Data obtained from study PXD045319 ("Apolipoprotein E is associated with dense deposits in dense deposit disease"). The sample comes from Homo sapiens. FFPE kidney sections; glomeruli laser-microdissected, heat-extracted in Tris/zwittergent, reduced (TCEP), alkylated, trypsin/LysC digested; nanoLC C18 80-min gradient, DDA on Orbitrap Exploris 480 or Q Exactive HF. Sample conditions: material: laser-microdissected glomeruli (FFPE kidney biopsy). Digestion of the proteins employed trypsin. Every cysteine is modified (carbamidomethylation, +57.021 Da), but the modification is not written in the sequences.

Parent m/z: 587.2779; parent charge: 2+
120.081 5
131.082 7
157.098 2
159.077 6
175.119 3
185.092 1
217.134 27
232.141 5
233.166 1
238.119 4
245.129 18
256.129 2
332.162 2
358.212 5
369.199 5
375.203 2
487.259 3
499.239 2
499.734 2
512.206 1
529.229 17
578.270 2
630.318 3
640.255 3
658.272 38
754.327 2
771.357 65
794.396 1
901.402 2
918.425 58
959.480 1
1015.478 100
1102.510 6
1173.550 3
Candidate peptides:
#1 ASPFLECHGR [95%]
Modifications: only the fixed ones
Molecular formula: C50H76N16O15S
Precursor mass error: +1.3 ppm
Intensity explained: 97%
Bond coverage: 9 of 9
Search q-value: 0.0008
Neutral mass: 1172.541 Da
What each peak is: 120.081: F immonium | 131.082: a2 | 157.098: internal-SP-CO | 159.077: b2 | 175.119: y1 | 185.092: internal-SP | 217.134: internal-PF-CO | 232.141: y2 | 238.119: b3-H2O | 245.129: internal-PF | 256.129: b3 | 332.162: internal-SPF | 358.212: internal-PFL | 369.199: y3 | 487.259: internal-PFLE | 499.239: y8-H2O^2 | 499.734: y8-NH3^2 | 512.206: y4-NH3 | 529.229: y4 | 578.270: prec-H2O^2 | 658.272: y5 | 754.327: y6-NH3 | 771.357: y6 | 901.402: y7-NH3 | 918.425: y7 | 1015.478: y8 | 1102.510: y9 | 1173.550: prec